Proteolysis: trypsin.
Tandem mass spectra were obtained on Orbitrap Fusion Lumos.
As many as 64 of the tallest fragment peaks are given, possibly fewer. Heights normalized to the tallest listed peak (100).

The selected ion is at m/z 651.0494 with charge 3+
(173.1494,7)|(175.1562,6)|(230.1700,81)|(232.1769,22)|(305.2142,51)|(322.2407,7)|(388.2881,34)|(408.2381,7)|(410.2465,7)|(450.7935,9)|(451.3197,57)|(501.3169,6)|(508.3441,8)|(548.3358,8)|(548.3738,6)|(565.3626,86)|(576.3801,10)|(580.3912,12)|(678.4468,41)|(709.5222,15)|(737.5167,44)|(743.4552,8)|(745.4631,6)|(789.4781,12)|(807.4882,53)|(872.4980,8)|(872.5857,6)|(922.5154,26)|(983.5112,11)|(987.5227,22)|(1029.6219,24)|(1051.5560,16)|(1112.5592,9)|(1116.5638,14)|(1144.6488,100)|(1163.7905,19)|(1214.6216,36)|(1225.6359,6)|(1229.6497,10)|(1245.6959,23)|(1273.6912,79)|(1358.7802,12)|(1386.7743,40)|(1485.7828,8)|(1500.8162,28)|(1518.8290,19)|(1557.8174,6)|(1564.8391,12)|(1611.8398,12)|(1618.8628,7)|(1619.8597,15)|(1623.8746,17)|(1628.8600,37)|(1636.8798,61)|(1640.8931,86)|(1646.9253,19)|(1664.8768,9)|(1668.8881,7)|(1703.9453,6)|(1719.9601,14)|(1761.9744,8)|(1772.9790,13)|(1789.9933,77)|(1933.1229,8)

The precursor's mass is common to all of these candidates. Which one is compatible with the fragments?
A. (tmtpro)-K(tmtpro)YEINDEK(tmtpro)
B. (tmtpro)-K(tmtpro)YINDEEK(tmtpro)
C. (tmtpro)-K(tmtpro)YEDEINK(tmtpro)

Candidate C.

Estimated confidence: 0.99
Annotation: y1 = 451.3197; y2 = 565.3626; y3 = 678.4468; y4 = 807.4882; y5 = 922.5154; y6 = 1051.5560; y7 = 1214.6216; b1 = 737.5167; b2^2+ = 450.7935; b3 = 1029.6219; b4 = 1144.6488; b5 = 1273.6912; b6 = 1386.7743; b7 = 1500.8162; y2-17 = 548.3358; y4-18 = 789.4781; a1 = 709.5222; a2 = 872.5857; a5 = 1245.6959; a6 = 1358.7802; intact tag = 305.2142